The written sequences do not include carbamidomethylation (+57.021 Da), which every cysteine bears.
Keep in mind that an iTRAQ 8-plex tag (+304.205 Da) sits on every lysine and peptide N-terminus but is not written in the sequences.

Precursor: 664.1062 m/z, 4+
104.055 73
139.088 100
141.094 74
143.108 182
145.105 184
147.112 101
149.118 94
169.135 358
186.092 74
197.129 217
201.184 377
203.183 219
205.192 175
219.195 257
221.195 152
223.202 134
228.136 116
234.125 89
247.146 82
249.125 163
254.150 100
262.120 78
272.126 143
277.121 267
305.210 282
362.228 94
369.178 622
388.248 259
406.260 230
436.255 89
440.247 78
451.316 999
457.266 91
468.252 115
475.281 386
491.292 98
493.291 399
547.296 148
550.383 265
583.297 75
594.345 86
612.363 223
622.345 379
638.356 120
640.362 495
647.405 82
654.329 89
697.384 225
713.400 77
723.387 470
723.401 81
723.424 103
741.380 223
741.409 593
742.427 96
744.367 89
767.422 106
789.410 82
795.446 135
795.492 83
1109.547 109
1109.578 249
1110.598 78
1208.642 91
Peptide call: TSFTPVGDVFELNFMNVK [90%]
Mods: only the fixed ones
Elemental formula: C108[13C]14H189N27[15N]2O34S
Mass error: -4.7 ppm
Explained intensity: 57%
Cleavages seen: 8 of 17
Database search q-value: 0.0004
Protein's organism: Felis catus
Precursor neutral mass: 2652.396 Da
Explained peaks: 104.06 is imm. M, 169.14 is internal PV-CO, 197.13 is internal PV, 228.14 is internal LN, 234.13 is internal NF-CO, 247.15 is internal VF, 249.13 is internal FT, 254.15 is internal PVG, 262.12 is internal NF, 305.21 is whole tag, 369.18 is internal PVGD, 406.26 is b(1), 451.32 is y(1), 475.28 is b(2)-H2O, 493.29 is b(2), 550.38 is y(2), 612.36 is a(3), 622.35 is b(3)-H2O, 640.36 is b(3), 647.41 is y(3)-NH3, 723.39 is y(9)^2, 723.40 is b(4)-H2O, 741.41 is b(4), 1109.58 is b(8), 1208.64 is b(9)

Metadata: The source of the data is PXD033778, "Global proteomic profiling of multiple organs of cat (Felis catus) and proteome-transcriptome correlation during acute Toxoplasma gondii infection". Organism(s): Felis catus. Sample details: time: 7 days post-infection. Digestion was done with trypsin. Mass spectrometer: TripleTOF 5600.